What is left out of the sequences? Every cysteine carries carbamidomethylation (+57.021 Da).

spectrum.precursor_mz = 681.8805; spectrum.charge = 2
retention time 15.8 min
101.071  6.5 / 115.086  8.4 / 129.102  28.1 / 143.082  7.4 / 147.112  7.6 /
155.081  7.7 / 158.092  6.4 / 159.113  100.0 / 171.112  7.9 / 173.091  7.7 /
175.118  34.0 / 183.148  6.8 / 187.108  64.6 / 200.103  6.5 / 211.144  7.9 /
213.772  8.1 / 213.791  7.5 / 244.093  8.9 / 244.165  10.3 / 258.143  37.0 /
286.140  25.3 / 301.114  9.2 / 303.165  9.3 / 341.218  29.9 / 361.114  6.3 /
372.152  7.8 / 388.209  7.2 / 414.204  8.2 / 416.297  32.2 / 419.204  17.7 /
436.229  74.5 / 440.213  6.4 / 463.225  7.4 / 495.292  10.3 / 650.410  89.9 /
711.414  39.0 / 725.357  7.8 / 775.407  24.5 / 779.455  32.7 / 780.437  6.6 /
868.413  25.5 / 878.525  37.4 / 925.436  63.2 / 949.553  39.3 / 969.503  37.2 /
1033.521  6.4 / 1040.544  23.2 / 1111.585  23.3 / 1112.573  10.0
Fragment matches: y1 = 147.112; y3 = 416.297; y5 = 650.410; y6 = 779.455; y7 = 878.525; y8 = 949.553; b2 = 171.112; b3 = 286.140; b4 = 414.204; y1-H2O = 129.102; a3 = 258.143; GDQ internal = 301.114; GDQA internal = 372.152; Imm-Q = 101.071
Proposed peptide: LGDQAVEPHRIK
Assignment confidence: 99%
Modified residues: none | Calculated monoisotopic mass: 1361.7415 Da | Precursor mass error: +3.6 ppm | Intensity explained: 34% | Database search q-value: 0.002 | Protein: Energy-dependent translational throttle protein EttA (ettA, A0A1I7NWI9) | Position in protein: 535-546 | Precursor neutral mass: 1361.746 Da | Order not shown by the fragments: L1-G2, P8-H9, R10-I11

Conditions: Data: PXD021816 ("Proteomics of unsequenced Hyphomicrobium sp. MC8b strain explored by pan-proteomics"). The sample was obtained from Hyphomicrobium sp. MC8b. Sample details: strain: MC8b; material: cells; medium: mineral minimal medium; time: exponential phase; genome: PRJEB40967. Proteins were subjected to digestion with trypsin. MS instrument: Q Exactive HF.